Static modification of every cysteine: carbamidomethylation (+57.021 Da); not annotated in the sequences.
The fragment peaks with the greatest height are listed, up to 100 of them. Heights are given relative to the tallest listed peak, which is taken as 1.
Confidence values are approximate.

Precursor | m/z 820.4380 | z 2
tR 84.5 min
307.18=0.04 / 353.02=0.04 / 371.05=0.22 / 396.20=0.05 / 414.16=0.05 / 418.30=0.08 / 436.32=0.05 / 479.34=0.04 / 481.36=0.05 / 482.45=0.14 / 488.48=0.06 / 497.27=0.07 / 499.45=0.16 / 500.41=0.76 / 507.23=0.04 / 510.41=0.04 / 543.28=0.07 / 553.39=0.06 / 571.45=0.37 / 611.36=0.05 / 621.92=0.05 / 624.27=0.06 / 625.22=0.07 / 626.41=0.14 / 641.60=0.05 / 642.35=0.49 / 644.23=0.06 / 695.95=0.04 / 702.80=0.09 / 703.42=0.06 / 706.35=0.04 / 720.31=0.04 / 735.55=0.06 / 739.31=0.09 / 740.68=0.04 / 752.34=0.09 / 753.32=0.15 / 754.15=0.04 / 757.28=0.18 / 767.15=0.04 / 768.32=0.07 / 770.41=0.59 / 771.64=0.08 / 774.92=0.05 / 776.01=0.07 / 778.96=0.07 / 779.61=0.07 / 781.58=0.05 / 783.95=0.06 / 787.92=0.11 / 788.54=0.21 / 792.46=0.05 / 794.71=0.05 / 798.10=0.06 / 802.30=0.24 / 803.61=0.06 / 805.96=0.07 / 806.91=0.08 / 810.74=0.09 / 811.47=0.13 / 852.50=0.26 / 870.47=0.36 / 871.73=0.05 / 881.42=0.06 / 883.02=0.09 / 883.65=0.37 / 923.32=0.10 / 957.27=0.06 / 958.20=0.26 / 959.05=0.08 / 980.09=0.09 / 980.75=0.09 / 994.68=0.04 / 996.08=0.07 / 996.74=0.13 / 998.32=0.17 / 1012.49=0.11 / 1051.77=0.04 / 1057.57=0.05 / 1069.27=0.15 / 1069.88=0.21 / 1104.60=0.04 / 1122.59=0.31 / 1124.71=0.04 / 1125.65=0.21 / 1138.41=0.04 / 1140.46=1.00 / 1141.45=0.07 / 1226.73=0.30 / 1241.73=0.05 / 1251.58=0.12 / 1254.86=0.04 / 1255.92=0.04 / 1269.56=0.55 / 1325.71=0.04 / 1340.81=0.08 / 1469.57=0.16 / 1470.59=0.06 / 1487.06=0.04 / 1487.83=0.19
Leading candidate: VAGSVTELIQAAEAM[+15.9949]K[+6.0201]
Confidence: 99%
Elemental formula: C63[13C]6H120N18O25S; Calculated mass: 1638.8594 Da; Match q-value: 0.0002; Taxon: Mus musculus; Order not fixed by the main ion series: V1-S4
Peak annotations: 1140.46 b12, 500.41 y4, 770.41 y7, 1269.56 b13, 642.35 y6, 883.65 y8, 571.45 y5, 870.47 b9, 1122.59 b12-H2O, 1226.73 y11, 852.50 b9-H2O, 371.05 y3, 1125.65 y10, 1487.83 b15, 757.28 b8, 1469.57 y14 or b15-H2O, 753.32 y7-NH3, 626.41 b7-H2O, 996.74 y9, 811.47 precursor-H2O^2, 1251.58 b13-H2O, 739.31 b8-H2O, 752.34 y7-H2O, 1340.81 b14, 1141.45 b12 M+1, 497.27 b6-H2O, 644.23 b7, 624.27 y6-H2O, 553.39 y5-H2O, 1241.73 a13, 396.20 b5-H2O, 414.16 b5, 1325.71 y12, 754.15 y7-NH3 M+1

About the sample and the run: Source species: Mus musculus. Conditions of this sample: strain: TtT/GF; material: cultured cells; silac mix: vehicle (light) and TGFβ (heavy); fraction: fraction 4. Protease for the digest: trypsin. Instrument for these spectra: LTQ Orbitrap. Fragment masses are of low resolution, good to about 0.5 m/z.